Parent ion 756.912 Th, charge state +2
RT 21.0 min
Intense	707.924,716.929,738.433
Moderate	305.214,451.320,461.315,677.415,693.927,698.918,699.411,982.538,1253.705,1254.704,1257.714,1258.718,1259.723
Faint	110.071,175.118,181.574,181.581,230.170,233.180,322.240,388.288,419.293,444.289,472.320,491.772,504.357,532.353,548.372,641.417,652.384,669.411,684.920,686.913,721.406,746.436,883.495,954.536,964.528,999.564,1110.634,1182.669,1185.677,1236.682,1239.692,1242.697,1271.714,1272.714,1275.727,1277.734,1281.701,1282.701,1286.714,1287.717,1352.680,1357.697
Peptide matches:
1) [TMTpro]-RAHS[Phospho]PEK[TMTpro] | 99%
Mods: a TMTpro tag on the N-terminus, phosphorylation on S4 and a TMTpro tag on K7 | Matched intensity: 47% | Protein match: PHD and RING finger domain-containing protein 1 (Phrf1, A6H619) | Neutral mass: 1511.809 Da | Residues whose order the peaks leave open: P5-E6
Assigned peaks: 707.92 (p-H3PO4++), 738.43 (b4-H3PO4), 677.42 (y3), 461.32 (b1), 451.32 (y1), 305.21 (cleaved tag), 669.41 (b3), 964.53 (b6-H3PO4), 532.35 (b2), 746.44 (y4-H3PO4), 504.36 (a2), 641.42 (a3), 883.50 (y5-H3PO4), 954.54 (y6-H3PO4), 652.38 (b3-NH3), 110.07 (imm(H))

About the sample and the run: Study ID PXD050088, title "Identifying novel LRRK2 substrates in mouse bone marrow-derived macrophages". Taxonomy: Mus musculus. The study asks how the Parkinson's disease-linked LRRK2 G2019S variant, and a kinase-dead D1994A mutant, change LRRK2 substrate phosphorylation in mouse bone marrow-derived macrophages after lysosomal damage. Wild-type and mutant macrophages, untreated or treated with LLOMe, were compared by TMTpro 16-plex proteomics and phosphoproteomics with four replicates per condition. Sample conditions: material: bone marrow-derived macrophages. The proteins had been digested by trypsin. Acquisition: HCD on Orbitrap Eclipse.